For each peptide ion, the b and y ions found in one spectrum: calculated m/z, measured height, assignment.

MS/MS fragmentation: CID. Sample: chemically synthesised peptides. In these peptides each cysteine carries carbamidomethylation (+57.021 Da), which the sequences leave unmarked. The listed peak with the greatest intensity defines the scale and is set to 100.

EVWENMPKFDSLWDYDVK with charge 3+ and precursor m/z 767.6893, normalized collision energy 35
- MZ=1662.762|INT=1 b13
- MZ=1512.737|INT=1 y12
- MZ=1476.683|INT=1 b12
- MZ=1415.684|INT=1 y11
- MZ=1363.599|INT=1 b11
- MZ=1287.589|INT=3 y10
- MZ=1276.567|INT=2 b10
- MZ=1161.540|INT=1 b9
- MZ=1140.521|INT=4 y9
- MZ=1086.509|INT=4 y17++
- MZ=1077.978|INT=5 b17++
- MZ=1036.975|INT=100 y16++
- MZ=1028.443|INT=11 b16++
- MZ=1025.494|INT=13 y8
- MZ=1014.471|INT=2 b8
- MZ=970.930|INT=3 b15++
- MZ=943.935|INT=45 y15++
- MZ=938.462|INT=9 y7
- MZ=889.398|INT=17 b14++
- MZ=886.376|INT=1 b7
- MZ=879.414|INT=53 y14++
- MZ=825.378|INT=97 y6
- MZ=822.392|INT=28 y13++
- MZ=789.324|INT=7 b6
- MZ=756.872|INT=79 y12++
- MZ=738.845|INT=23 b12++
- MZ=708.346|INT=6 y11++
- MZ=682.303|INT=7 b11++
- MZ=658.283|INT=10 b5
- MZ=644.298|INT=4 y10++
- MZ=639.298|INT=37 y5
- MZ=638.787|INT=6 b10++
- MZ=581.273|INT=4 b9++
- MZ=570.764|INT=2 y9++
- MZ=544.240|INT=5 b4
- MZ=524.271|INT=12 y4
- MZ=513.251|INT=3 y8++
- MZ=469.735|INT=4 y7++
- MZ=415.198|INT=3 b3
- MZ=413.193|INT=14 y6++
- MZ=361.208|INT=4 y3
- MZ=320.153|INT=1 y5++
- MZ=262.639|INT=1 y4++
- MZ=246.181|INT=5 y2
- MZ=229.118|INT=3 b2

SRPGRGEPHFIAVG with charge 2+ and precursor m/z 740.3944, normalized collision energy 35
- MZ=1305.681|INT=1 b12
- MZ=1236.648|INT=38 y12
- MZ=1234.644|INT=1 b11
- MZ=1139.596|INT=1 y11
- MZ=1121.560|INT=4 b10
- MZ=1082.574|INT=5 y10
- MZ=974.492|INT=2 b9
- MZ=926.473|INT=4 y9
- MZ=869.452|INT=1 y8
- MZ=837.433|INT=2 b8
- MZ=702.878|INT=100 b13++
- MZ=653.344|INT=58 b12++
- MZ=643.356|INT=4 y6
- MZ=618.828|INT=15 y12++
- MZ=617.826|INT=25 b11++
- MZ=611.337|INT=22 b6
- MZ=570.301|INT=5 y11++
- MZ=561.284|INT=29 b10++
- MZ=554.316|INT=19 b5
- MZ=506.297|INT=2 y5
- MZ=487.749|INT=12 b9++
- MZ=435.229|INT=3 y8++
- MZ=419.220|INT=1 b8++
- MZ=398.215|INT=6 b4
- MZ=370.708|INT=1 y7++
- MZ=370.694|INT=1 b7++
- MZ=359.229|INT=1 y4
- MZ=341.193|INT=1 b3
- MZ=246.145|INT=1 y3
- MZ=244.140|INT=7 b2

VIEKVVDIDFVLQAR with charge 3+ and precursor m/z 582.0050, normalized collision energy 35
- MZ=1370.793|INT=1 b12
- MZ=1257.709|INT=6 b11
- MZ=1158.641|INT=18 b10
- MZ=1076.573|INT=1 y9
- MZ=1011.572|INT=19 b9
- MZ=961.547|INT=1 y8
- MZ=896.545|INT=9 b8
- MZ=848.462|INT=7 y7
- MZ=822.970|INT=1 y14++
- MZ=785.448|INT=7 b14++
- MZ=783.461|INT=6 b7
- MZ=766.428|INT=16 y13++
- MZ=749.929|INT=11 b13++
- MZ=733.436|INT=13 y6
- MZ=701.906|INT=1 y12++
- MZ=685.900|INT=23 b12++
- MZ=668.434|INT=8 b6
- MZ=637.859|INT=1 y11++
- MZ=629.358|INT=60 b11++
- MZ=588.325|INT=1 y10++
- MZ=586.367|INT=3 y5
- MZ=569.366|INT=5 b5
- MZ=538.790|INT=2 y9++
- MZ=506.290|INT=15 b9++
- MZ=487.299|INT=100 y4
- MZ=481.277|INT=2 y8++
- MZ=470.297|INT=4 b4
- MZ=448.776|INT=3 b8++
- MZ=424.735|INT=4 y7++
- MZ=392.234|INT=1 b7++
- MZ=374.215|INT=38 y3
- MZ=367.221|INT=10 y6++
- MZ=342.202|INT=1 b3
- MZ=334.721|INT=1 b6++
- MZ=293.687|INT=4 y5++
- MZ=285.186|INT=1 b5++
- MZ=246.156|INT=10 y2
- MZ=244.153|INT=2 y4++
- MZ=235.652|INT=1 b4++
- MZ=213.160|INT=4 b2
- MZ=187.611|INT=1 y3++
- MZ=175.119|INT=2 y1

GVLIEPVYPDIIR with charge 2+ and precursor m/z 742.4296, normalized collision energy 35
- MZ=1327.762|INT=1 y11
- MZ=1309.740|INT=1 b12
- MZ=1214.678|INT=4 y10
- MZ=1196.656|INT=1 b11
- MZ=1101.594|INT=30 y9
- MZ=1083.572|INT=1 b10
- MZ=972.551|INT=100 y8
- MZ=968.545|INT=1 b9
- MZ=875.499|INT=2 y7
- MZ=871.492|INT=9 b8
- MZ=776.430|INT=8 y6
- MZ=713.919|INT=1 y12++
- MZ=708.429|INT=5 b7
- MZ=664.385|INT=7 y11++
- MZ=613.367|INT=14 y5
- MZ=609.361|INT=1 b6
- MZ=607.843|INT=4 y10++
- MZ=551.301|INT=3 y9++
- MZ=516.314|INT=1 y4
- MZ=512.308|INT=23 b5
- MZ=486.779|INT=8 y8++
- MZ=438.253|INT=1 y7++
- MZ=401.287|INT=1 y3
- MZ=388.719|INT=1 y6++
- MZ=383.265|INT=6 b4
- MZ=288.203|INT=1 y2
- MZ=270.181|INT=6 b3

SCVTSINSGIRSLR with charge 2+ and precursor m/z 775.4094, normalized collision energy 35
- MZ=1462.779|INT=1 y13
- MZ=1375.700|INT=100 b13
- MZ=1302.749|INT=10 y12
- MZ=1262.616|INT=19 b12
- MZ=1203.680|INT=16 y11
- MZ=1175.584|INT=29 b11
- MZ=1102.633|INT=14 y10
- MZ=1019.483|INT=5 b10
- MZ=1015.601|INT=34 y9
- MZ=906.399|INT=35 b9
- MZ=902.517|INT=23 y8
- MZ=849.377|INT=7 b8
- MZ=788.474|INT=22 y7
- MZ=762.345|INT=10 b7
- MZ=701.442|INT=36 y6
- MZ=688.354|INT=11 b13++
- MZ=651.878|INT=66 y12++
- MZ=648.302|INT=7 b6
- MZ=644.420|INT=22 y5
- MZ=602.344|INT=31 y11++
- MZ=588.296|INT=8 b11++
- MZ=551.820|INT=20 y10++
- MZ=535.218|INT=18 b5
- MZ=531.336|INT=14 y4
- MZ=508.304|INT=14 y9++
- MZ=448.186|INT=22 b4
- MZ=394.741|INT=11 y7++
- MZ=375.235|INT=34 y3
- MZ=347.138|INT=15 b3
- MZ=288.203|INT=11 y2
- MZ=248.070|INT=28 b2

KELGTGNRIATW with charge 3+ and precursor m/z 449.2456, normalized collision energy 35
- MZ=856.464|INT=1 b8
- MZ=817.432|INT=1 y7
- MZ=760.410|INT=1 y6
- MZ=700.362|INT=1 b7
- MZ=646.367|INT=1 y5
- MZ=609.317|INT=1 y11++
- MZ=586.320|INT=1 b6
- MZ=571.320|INT=100 b11++
- MZ=544.796|INT=1 y10++
- MZ=529.298|INT=1 b5
- MZ=520.796|INT=43 b10++
- MZ=490.266|INT=2 y4
- MZ=488.254|INT=1 y9++
- MZ=485.277|INT=11 b9++
- MZ=459.743|INT=1 y8++
- MZ=428.735|INT=14 b8++
- MZ=409.219|INT=1 y7++
- MZ=377.182|INT=3 y3
- MZ=371.229|INT=1 b3
- MZ=350.685|INT=1 b7++
- MZ=323.687|INT=1 y5++
- MZ=306.145|INT=18 y2
- MZ=293.663|INT=1 b6++
- MZ=265.153|INT=1 b5++
- MZ=258.145|INT=1 b2
- MZ=205.097|INT=14 y1

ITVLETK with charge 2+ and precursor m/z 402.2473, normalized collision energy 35
- MZ=690.403|INT=22 y6
- MZ=657.382|INT=1 b6
- MZ=589.356|INT=100 y5
- MZ=556.334|INT=4 b5
- MZ=490.287|INT=18 y4
- MZ=427.292|INT=2 b4
- MZ=377.203|INT=4 y3
- MZ=345.705|INT=1 y6++
- MZ=314.207|INT=2 b3
- MZ=295.181|INT=2 y5++
- MZ=248.160|INT=10 y2
- MZ=215.139|INT=34 b2
- MZ=147.113|INT=1 y1

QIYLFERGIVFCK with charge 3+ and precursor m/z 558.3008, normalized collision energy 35
- MZ=1008.530|INT=1 y8
- MZ=1007.531|INT=1 b8
- MZ=950.509|INT=1 b7
- MZ=879.487|INT=1 y7
- MZ=794.408|INT=3 b6
- MZ=772.918|INT=3 y12++
- MZ=763.895|INT=3 b12++
- MZ=723.386|INT=5 y6
- MZ=716.376|INT=76 y11++
- MZ=683.880|INT=2 b11++
- MZ=666.364|INT=3 y5
- MZ=665.366|INT=1 b5
- MZ=634.845|INT=60 y10++
- MZ=610.345|INT=1 b10++
- MZ=578.303|INT=100 y9++
- MZ=518.297|INT=3 b4
- MZ=504.768|INT=47 y8++
- MZ=475.758|INT=3 b7++
- MZ=454.212|INT=13 y3
- MZ=440.247|INT=10 y7++
- MZ=405.213|INT=6 b3
- MZ=362.197|INT=1 y6++
- MZ=333.686|INT=1 y5++
- MZ=307.143|INT=5 y2
- MZ=277.144|INT=4 y4++
- MZ=242.150|INT=3 b2
- MZ=227.610|INT=1 y3++

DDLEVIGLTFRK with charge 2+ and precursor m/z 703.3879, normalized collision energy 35
- MZ=1259.663|INT=5 b11
- MZ=1175.715|INT=1 y10
- MZ=1103.562|INT=1 b10
- MZ=1062.631|INT=12 y9
- MZ=956.494|INT=1 b9
- MZ=933.588|INT=36 y8
- MZ=855.446|INT=3 b8
- MZ=834.520|INT=85 y7
- MZ=742.362|INT=6 b7
- MZ=721.436|INT=100 y6
- MZ=685.340|INT=9 b6
- MZ=664.414|INT=16 y5
- MZ=630.335|INT=1 b11++
- MZ=588.361|INT=64 y10++
- MZ=572.256|INT=31 b5
- MZ=551.330|INT=28 y4
- MZ=531.819|INT=10 y9++
- MZ=473.188|INT=31 b4
- MZ=467.298|INT=8 y8++
- MZ=450.282|INT=7 y3
- MZ=417.763|INT=2 y7++
- MZ=361.221|INT=1 y6++
- MZ=344.145|INT=13 b3
- MZ=303.214|INT=2 y2
- MZ=231.061|INT=2 b2

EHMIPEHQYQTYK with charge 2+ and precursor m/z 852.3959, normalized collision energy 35
- MZ=1437.683|INT=6 y11
- MZ=1394.616|INT=1 b11
- MZ=1306.643|INT=7 y10
- MZ=1293.568|INT=2 b10
- MZ=1193.559|INT=100 y9
- MZ=1165.510|INT=1 b9
- MZ=1096.506|INT=2 y8
- MZ=1002.446|INT=2 b8
- MZ=967.463|INT=6 y7
- MZ=874.388|INT=1 b7
- MZ=830.404|INT=5 y6
- MZ=787.875|INT=6 y12++
- MZ=779.343|INT=3 b12++
- MZ=737.329|INT=2 b6
- MZ=719.345|INT=7 y11++
- MZ=702.346|INT=3 y5
- MZ=697.812|INT=1 b11++
- MZ=653.825|INT=1 y10++
- MZ=647.288|INT=1 b10++
- MZ=608.286|INT=1 b5
- MZ=597.283|INT=3 y9++
- MZ=539.282|INT=2 y4
- MZ=511.233|INT=11 b4
- MZ=484.235|INT=1 y7++
- MZ=411.224|INT=1 y3
- MZ=398.149|INT=22 b3
- MZ=369.168|INT=1 b6++
- MZ=310.176|INT=1 y2
- MZ=267.109|INT=3 b2

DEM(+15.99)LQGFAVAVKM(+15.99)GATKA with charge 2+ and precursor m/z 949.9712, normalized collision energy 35
- MZ=1681.792|INT=3 b16
- MZ=1654.865|INT=1 y16
- MZ=1580.745|INT=5 b15
- MZ=1509.708|INT=2 b14
- MZ=1507.830|INT=3 y15
- MZ=1452.686|INT=4 b13
- MZ=1394.746|INT=11 y14
- MZ=1305.651|INT=3 b12
- MZ=1266.688|INT=49 y13
- MZ=1209.666|INT=11 y12
- MZ=1177.556|INT=23 b11
- MZ=1078.487|INT=17 b10
- MZ=1062.598|INT=36 y11
- MZ=1007.450|INT=21 b9
- MZ=991.560|INT=24 y10
- MZ=908.382|INT=17 b8
- MZ=905.447|INT=22 b17++
- MZ=892.492|INT=100 y9
- MZ=892.458|INT=100 y17++
- MZ=841.400|INT=4 b16++
- MZ=837.345|INT=13 b7
- MZ=827.936|INT=17 y16++
- MZ=821.455|INT=23 y8
- MZ=790.876|INT=3 b15++
- MZ=755.357|INT=4 b14++
- MZ=754.419|INT=13 y15++
- MZ=722.387|INT=39 y7
- MZ=697.877|INT=6 y14++
- MZ=690.276|INT=8 b6
- MZ=653.329|INT=1 b12++
- MZ=633.255|INT=16 b5
- MZ=605.337|INT=2 y12++
- MZ=594.292|INT=13 y6
- MZ=505.196|INT=11 b4
- MZ=496.284|INT=1 y10++
- MZ=447.256|INT=6 y5
- MZ=392.112|INT=15 b3
- MZ=390.235|INT=2 y4
- MZ=319.198|INT=3 y3